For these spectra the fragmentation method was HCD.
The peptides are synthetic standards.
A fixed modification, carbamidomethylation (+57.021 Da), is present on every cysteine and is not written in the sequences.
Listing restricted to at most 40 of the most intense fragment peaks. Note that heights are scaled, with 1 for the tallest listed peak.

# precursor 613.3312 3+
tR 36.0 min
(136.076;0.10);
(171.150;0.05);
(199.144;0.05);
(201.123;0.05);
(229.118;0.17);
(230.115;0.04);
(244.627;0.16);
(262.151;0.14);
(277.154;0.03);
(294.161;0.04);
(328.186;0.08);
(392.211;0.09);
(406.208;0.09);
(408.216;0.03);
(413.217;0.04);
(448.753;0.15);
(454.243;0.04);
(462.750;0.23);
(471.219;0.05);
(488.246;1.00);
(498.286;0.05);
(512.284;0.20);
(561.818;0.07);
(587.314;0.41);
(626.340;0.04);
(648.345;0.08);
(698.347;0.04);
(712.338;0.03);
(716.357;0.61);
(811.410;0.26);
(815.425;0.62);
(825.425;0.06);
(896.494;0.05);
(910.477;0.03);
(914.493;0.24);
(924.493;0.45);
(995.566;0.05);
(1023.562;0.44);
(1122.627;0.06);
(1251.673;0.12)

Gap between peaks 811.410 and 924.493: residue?
The residue mass of leucine or isoleucine (L/I) is 113.084, which matches the gap of 113.083.

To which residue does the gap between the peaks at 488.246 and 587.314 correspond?
The residue mass of valine (V) is 99.068, which matches the gap of 99.068.

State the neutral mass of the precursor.
From (m/z − 1.00728) × 3 we get 1836.972 Da.

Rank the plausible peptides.
VYRTQYLVVEVPESR, probability 0.99

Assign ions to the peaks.
m/z 136.076: immonium Y
m/z 171.150: internal VV-CO
m/z 199.144: internal VV
m/z 201.123: internal VE-CO
m/z 229.118: internal VE
m/z 230.115: internal TQ
m/z 244.627: y4++
m/z 262.151: y2
m/z 277.154: internal YL
m/z 294.161: y5++
m/z 328.186: internal VVE
m/z 406.208: b6++
m/z 408.216: y7++
m/z 462.750: b7++
m/z 471.219: y4-NH3
m/z 488.246: y4
m/z 512.284: b8++
m/z 561.818: b9++
m/z 587.314: y5
m/z 626.340: b10++
m/z 648.345: b5
m/z 698.347: y6-H2O
m/z 716.357: y6
m/z 811.410: b6
m/z 815.425: y7
m/z 896.494: a7
m/z 914.493: y8
m/z 924.493: b7
m/z 995.566: a8
m/z 1023.562: b8
m/z 1122.627: b9
m/z 1251.673: b10

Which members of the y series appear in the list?
y2, y4, y5, y6, y7 and y8.